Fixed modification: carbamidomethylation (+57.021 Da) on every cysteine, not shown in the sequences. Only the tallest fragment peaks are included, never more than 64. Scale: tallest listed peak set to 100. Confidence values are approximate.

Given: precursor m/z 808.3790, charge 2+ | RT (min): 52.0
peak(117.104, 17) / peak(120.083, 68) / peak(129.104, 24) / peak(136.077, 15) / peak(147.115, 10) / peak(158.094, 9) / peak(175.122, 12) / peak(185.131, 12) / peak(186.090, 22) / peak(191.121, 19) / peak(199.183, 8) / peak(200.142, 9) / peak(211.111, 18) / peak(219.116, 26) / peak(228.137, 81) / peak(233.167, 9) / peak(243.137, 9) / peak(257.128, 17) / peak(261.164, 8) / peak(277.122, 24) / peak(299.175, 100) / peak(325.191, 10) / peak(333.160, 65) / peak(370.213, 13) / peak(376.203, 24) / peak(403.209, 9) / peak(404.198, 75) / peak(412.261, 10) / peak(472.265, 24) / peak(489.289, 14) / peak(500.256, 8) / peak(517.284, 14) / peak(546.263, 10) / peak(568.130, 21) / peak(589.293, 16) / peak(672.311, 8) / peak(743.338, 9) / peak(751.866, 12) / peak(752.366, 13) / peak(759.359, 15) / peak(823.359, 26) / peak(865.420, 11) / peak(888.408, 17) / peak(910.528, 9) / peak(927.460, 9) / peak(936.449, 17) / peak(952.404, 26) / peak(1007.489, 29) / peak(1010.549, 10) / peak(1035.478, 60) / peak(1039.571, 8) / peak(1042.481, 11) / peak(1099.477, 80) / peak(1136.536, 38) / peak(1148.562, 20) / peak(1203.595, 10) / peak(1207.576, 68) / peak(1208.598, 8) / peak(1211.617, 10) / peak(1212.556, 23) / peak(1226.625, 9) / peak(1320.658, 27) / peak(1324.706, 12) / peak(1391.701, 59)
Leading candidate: FANAIFESM[Oxidation]WNNR (99%)
Mods: oxidation on M9
Calculated mass: 1614.7249 Da
Precursor mass error: +11.5 ppm
Intensity explained: 51%
Bond coverage: 9 of 12
Assigned peaks: immonium F 120.083, y1-NH3 158.094, y1 175.122, a2 191.121, b2 219.116, int. ANA 257.128, int. NAI 299.175, b3 333.160, int. ANAI 370.213, a4 376.203, y3 403.209, b4 404.198, a5 489.289, b5-NH3 500.256, b5 517.284, y4 589.293, y6-CH4SO 759.359, y6 823.359, y7-CH4SO 888.408, y7 952.404, y8-CH4SO 1035.478, y8 1099.477, y9-CH4SO 1148.562, y9 1212.556

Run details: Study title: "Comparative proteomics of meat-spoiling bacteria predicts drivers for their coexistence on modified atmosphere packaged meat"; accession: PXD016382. Experimental condition: material: bacterial cells; medium: meat simulation medium; time: exponential growth phase. Protein cleavage by trypsin. Precursors were fragmented using HCD; instrument: Q Exactive HF-X.